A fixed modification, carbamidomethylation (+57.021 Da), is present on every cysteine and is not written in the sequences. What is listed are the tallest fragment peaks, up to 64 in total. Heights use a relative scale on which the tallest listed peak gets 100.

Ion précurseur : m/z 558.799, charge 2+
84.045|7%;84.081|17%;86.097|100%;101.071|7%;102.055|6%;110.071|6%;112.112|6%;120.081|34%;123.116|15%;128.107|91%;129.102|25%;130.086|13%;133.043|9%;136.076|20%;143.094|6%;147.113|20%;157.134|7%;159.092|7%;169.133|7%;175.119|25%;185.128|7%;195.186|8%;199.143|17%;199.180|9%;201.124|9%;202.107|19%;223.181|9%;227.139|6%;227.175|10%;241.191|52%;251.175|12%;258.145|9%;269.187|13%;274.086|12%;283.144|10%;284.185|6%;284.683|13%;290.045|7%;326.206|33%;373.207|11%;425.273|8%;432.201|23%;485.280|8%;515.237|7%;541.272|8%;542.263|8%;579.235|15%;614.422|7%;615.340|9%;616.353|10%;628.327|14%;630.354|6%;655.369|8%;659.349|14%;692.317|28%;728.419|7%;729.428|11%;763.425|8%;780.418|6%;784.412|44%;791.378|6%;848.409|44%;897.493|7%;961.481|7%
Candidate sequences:
* [+42.0106]-LLGVLM[+15.9949]PCR 0.85
Modifications: acetylation on the N-terminus and oxidation on M6; Share of listed intensity explained: 52%; Bonds covered: 7 of 8; Taxon: Mus musculus; Measured neutral mass: 1115.583 Da; Order not shown by the fragments: P7-C8
Explained peaks: y1+ at 175.119, y3+ at 432.201, y4+ at 579.235, y5+ at 692.317, y6+ at 791.378, y7+ at 848.409, y8+ at 961.481, b2+ at 269.187, b3+ at 326.206, b4+ at 425.273, y4-CH4SO+ at 515.237, y7-CH4SO+ at 784.412, y8-CH4SO+ at 897.493, b2-H2O+ at 251.175, a1+ at 128.107, a2+ at 241.191, imm. L/I at 86.097, imm. C(cam) at 133.043

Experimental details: Origin (species): Mus musculus. The sample: strain: C57BL/6; material: jejunum enterocytes. The sample was digested using trypsin. Precursors were fragmented using HCD.